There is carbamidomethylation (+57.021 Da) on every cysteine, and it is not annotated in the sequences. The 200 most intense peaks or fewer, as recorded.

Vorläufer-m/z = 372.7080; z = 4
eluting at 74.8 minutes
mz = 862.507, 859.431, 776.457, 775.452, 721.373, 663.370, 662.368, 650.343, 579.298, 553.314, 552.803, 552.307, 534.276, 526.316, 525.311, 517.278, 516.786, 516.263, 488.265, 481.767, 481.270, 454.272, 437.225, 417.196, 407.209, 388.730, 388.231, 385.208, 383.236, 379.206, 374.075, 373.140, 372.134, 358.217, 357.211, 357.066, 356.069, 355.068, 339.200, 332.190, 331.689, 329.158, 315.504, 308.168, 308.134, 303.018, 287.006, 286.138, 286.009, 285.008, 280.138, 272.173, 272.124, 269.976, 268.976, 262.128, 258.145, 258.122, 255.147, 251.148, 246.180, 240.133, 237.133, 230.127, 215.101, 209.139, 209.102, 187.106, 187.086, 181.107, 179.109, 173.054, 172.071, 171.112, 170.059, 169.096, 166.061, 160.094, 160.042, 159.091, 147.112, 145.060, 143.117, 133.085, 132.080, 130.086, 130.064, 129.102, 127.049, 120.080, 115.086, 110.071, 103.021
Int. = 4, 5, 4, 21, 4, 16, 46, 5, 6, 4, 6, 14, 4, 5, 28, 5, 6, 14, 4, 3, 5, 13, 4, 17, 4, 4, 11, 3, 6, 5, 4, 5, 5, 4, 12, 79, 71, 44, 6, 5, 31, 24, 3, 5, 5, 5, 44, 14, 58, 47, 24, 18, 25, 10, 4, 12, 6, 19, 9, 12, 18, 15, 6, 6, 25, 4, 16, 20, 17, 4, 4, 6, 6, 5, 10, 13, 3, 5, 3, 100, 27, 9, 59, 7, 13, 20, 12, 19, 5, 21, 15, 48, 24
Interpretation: VDGIAAWIHAAHVK
Est. probability: 99%
Mods: none | Elemental formula: C69H106N20O17 | Share of listed intensity explained: 44% | Residues the ladder does not order: V1-D2
Annotated peaks: 110.071 imm. H; 129.102 y1-H2O; 130.086 y1-NH3; 147.112 y1; 159.091 imm. W; 160.094 imm. W iso1; 187.106 a2; 215.101 b2; 246.180 y2; 272.124 b3; 280.138 internal HAA; 286.138 internal DGI; 308.168 internal AHV; 329.158 internal AAW; 331.689 y6++; 332.190 y6++ iso1; 357.211 a4; 358.217 a4 iso1; 379.206 internal AAHV; 383.236 y3; 385.208 b4; 388.231 y7++; 388.730 y7++ iso1; 417.196 internal HAAH; 437.225 internal WIH; 454.272 y4; 481.270 y8++; 481.767 y8++ iso1; 516.786 y9++; 525.311 y5; 526.316 y5 iso1; 552.307 y10++; 662.368 y6; 663.370 y6 iso1; 775.452 y7; 776.457 y7 iso1

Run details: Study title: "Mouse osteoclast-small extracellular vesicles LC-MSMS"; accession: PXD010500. In terms of species, the sample is from Mus musculus. Recorded for this sample: strain: RAW264.7; material: small extracellular vesicles from maturing osteoclasts; treatment: RANKL 100 ng/mL and M-CSF 10 ng/mL; medium: alpha-MEM with 10% FBS; extract: 100,000 g pellet, tryptic digest. For digestion, trypsin was used. MS/MS acquired on Q Exactive.